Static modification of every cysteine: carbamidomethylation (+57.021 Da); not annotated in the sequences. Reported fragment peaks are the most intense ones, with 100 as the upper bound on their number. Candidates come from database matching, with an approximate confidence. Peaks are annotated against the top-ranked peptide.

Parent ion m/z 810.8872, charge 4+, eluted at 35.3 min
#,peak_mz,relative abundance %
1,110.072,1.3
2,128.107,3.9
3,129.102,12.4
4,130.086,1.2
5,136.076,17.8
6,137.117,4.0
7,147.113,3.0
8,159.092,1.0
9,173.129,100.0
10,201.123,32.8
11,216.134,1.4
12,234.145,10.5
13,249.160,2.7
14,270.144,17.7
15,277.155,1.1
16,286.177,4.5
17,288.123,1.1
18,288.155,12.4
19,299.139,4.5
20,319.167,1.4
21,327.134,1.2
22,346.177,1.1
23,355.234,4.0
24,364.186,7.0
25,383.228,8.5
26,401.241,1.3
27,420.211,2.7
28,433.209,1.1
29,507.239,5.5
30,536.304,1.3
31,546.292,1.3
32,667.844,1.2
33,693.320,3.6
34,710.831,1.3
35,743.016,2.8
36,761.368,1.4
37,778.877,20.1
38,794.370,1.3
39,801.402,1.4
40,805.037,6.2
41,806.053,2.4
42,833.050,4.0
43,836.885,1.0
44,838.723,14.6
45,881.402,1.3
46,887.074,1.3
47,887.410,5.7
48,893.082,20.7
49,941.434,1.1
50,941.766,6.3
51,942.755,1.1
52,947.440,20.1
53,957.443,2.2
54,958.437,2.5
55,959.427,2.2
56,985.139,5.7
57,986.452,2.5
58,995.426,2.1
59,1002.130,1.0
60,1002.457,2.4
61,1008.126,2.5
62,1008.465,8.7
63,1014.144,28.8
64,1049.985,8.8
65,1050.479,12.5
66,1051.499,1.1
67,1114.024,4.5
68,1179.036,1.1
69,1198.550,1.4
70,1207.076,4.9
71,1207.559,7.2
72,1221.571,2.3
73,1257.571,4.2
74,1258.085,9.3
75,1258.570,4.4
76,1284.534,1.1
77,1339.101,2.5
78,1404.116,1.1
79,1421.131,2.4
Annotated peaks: y1-H2O+ at 129.102 | y1-NH3+ at 130.086 | imm. Y at 136.076 | y1+ at 147.113 | imm. W at 159.092 | a2+ at 173.129 | b2+ at 201.123 | y2-H2O+ at 216.134 | y2+ at 234.145 | internal-LY-CO at 249.160 | b3-H2O+ at 270.144 | internal-LY at 277.155 | b3+ at 288.155 | internal-YY-CO at 299.139 | internal-YY at 327.134 | internal-SLY-H2O at 346.177 | internal-SLY at 364.186 | b4-H2O+ at 383.228 | b4+ at 401.241 | y4+ at 420.211 | y5+ at 507.239 | b5-H2O+ at 546.292 | y6+ at 693.320 | y20+++ at 743.016 | y14++ at 778.877 | y7+ at 794.370 | y22+++ at 805.037 | y23+++ at 838.723 | y8+ at 881.402 | y24+++ at 893.082 | y25+++ at 947.440 | y17++ at 957.443 | y26+++ at 985.139 | y9+ at 995.426 | b17++ at 1002.457 | y27+++ at 1014.144 | y19++ at 1049.985 | b19-H2O++ at 1050.479 | y20++ at 1114.024 | y22-NH3++ at 1198.550 | y22++ at 1207.076 | y23++ at 1257.571 | y24++ at 1339.101
Candidate peptides:
- SISLYYTGEKGQNQDYRGGKNSTWSGESK, 99%
Modifications: none; Calculated mass: 3239.5119 Da; Precursor mass error: +2.4 ppm; Intensity explained: 81%; Backbone bonds with an ion: 19 of 28; Protein: Nucleolin (NCL, P19338); Position in protein: 458-486; Protein's organism: Homo sapiens

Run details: In terms of species, the sample is from Homo sapiens. For digestion, trypsin was used. Which fragmentation method? HCD.